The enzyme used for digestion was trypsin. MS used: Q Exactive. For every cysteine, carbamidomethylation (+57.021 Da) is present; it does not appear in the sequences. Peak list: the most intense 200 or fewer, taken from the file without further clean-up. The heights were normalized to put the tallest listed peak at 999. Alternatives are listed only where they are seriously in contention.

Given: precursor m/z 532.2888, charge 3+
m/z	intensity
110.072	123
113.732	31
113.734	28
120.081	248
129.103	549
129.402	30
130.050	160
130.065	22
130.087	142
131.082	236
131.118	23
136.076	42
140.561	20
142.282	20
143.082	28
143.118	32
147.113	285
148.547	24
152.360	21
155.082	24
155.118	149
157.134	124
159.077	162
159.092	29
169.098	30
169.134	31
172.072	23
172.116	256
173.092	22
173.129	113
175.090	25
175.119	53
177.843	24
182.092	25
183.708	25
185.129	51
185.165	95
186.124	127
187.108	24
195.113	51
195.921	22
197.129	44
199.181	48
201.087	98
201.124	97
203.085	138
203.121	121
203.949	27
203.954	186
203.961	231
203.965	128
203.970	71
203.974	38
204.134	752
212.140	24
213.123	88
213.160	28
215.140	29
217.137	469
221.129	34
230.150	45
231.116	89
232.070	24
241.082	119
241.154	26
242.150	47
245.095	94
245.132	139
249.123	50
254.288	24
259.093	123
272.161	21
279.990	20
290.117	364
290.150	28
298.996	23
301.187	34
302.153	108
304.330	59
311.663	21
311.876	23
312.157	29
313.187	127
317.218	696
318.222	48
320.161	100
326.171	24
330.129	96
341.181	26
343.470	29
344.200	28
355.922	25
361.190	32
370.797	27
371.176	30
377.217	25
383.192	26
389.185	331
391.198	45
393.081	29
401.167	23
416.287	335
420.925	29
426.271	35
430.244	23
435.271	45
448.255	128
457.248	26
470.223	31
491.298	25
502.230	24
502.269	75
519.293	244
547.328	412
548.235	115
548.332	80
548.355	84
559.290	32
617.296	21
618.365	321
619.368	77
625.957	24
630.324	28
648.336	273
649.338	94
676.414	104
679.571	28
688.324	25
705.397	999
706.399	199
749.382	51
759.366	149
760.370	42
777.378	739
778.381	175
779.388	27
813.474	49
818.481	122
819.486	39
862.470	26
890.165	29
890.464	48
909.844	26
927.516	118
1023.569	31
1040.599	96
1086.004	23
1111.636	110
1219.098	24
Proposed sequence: KTFAAEEISAMVLGK [0.99]
Formula: C71H119N17O22S
Ion assignments: 120.081 = imm(F), 129.103 = y1-18, 130.087 = y1-17, 131.082 = int SA-28, 143.082 = int AA, 147.113 = y1, 159.077 = int SA, 173.092 = int AE-28, 173.129 = int IS-28, 175.090 = int AM-28, 185.165 = int VL-28, 186.124 = y2-18, 187.108 = y2-17, 201.087 = int AE, 201.124 = int IS, 203.085 = int AM, 203.121 = int MV-28, 204.134 = y2, 212.140 = b2-18, 213.123 = b2-17, 213.160 = int VL, 221.129 = int TF-28, 230.150 = b2, 231.116 = int MV, 241.082 = int EE-18, 249.123 = int TF, 259.093 = int EE, 272.161 = int ISA, 290.117 = int SAM, 290.150 = int FAA, 302.153 = int AMV, 317.218 = y3, 318.222 = y3 isotope, 320.161 = int TFA, 330.129 = int AEE, 344.200 = y7-18^2, 377.217 = b3, 389.185 = int SAMV, 391.198 = int TFAA, 401.167 = int AAEE, 416.287 = y4, 430.244 = b4-18, 448.255 = b4, 491.298 = a5, 502.269 = b5-17, 519.293 = b5, 547.328 = y5, 548.332 = y5 isotope, 618.365 = y6, 619.368 = y6 isotope, 630.324 = b6-18, 648.336 = b6, 649.338 = b6 isotope, 705.397 = y7, 706.399 = y7 isotope, 749.382 = a7, 759.366 = b7-18, 760.370 = b7-18 isotope, 777.378 = b7, 778.381 = b7 isotope, 779.388 = b7 2nd isotope, 818.481 = y8, 819.486 = y8 isotope, 862.470 = a8, 890.464 = b8
Another precursor seems to contribute: MLIQALNHQLFIR (3+, m/z 532.97): 175.119 = y1, 245.132 = b2, 435.271 = y3, 548.355 = y4, 676.414 = y5, 813.474 = y6, 927.516 = y7, 1040.599 = y8, 1111.636 = y9